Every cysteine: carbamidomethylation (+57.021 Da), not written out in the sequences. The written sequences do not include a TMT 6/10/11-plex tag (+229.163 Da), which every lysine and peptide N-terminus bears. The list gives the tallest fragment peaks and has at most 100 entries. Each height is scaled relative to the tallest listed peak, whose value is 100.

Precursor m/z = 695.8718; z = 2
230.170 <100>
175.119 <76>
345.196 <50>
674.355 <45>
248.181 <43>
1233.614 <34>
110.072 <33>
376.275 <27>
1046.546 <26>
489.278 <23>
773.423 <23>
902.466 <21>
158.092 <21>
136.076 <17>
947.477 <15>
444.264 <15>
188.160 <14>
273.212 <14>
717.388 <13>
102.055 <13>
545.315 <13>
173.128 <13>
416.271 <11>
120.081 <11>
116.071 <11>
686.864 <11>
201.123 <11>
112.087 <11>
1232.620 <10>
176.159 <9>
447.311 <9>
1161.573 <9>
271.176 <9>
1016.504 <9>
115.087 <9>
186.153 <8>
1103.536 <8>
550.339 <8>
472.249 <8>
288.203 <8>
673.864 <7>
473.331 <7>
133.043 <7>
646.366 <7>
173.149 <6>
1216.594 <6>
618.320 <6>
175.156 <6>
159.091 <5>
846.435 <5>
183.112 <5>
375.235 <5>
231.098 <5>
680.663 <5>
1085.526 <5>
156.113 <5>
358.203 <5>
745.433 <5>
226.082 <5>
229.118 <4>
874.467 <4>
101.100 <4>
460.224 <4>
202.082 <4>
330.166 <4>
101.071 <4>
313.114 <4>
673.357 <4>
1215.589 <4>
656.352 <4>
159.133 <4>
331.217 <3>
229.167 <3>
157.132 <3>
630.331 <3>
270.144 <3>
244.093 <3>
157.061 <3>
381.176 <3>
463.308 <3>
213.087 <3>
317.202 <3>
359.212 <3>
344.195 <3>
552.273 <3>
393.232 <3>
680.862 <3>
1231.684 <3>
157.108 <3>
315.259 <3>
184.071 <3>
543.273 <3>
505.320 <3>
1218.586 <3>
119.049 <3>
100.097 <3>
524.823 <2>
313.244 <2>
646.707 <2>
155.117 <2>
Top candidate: DVTEVENSLR (99%)
Mods: only the fixed ones | Molecular formula: C55[13C]4H100N15[15N]O22 | Precursor mass error: -0.9 ppm | Cleavages seen: 9 of 9 | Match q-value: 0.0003 | Protein's organism: Bos taurus | Measured neutral mass: 1389.729 Da
Labelled peaks: immonium E 102.055, immonium R-NH3 112.087, y1-H2O+ 157.108, y1-NH3+ 158.092, int. VT-CO 173.128, y1+ 175.119, int. VT-H2O 183.112, int. NS-H2O 184.071, int. VT 201.123, int. NS 202.082, int. TE-H2O 213.087, int. EN-H2O 226.082, int. EV 229.118, whole tag 230.170, int. TE 231.098, int. EN 244.093, y2-NH3+ 271.176, y2+ 288.203, a1+ 317.202, int. VTE 330.166, b1+ 345.196, y3+ 375.235, a2+ 416.271, b2+ 444.264, y4-NH3+ 472.249, y4+ 489.278, b3+ 545.315, y5+ 618.320, b4+ 674.355, precursor-H2O++ 686.864, y6+ 717.388, a5+ 745.433, b5+ 773.423, y7+ 846.435, a6+ 874.467, b6+ 902.466, y8+ 947.477, b7+ 1016.504, y9+ 1046.546, b8-H2O+ 1085.526, b8+ 1103.536

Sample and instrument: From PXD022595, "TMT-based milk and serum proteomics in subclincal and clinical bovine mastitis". Origin (species): Bos taurus. Sample conditions: material: serum. enzyme=trypsin. The instrument in this experiment was Q Exactive.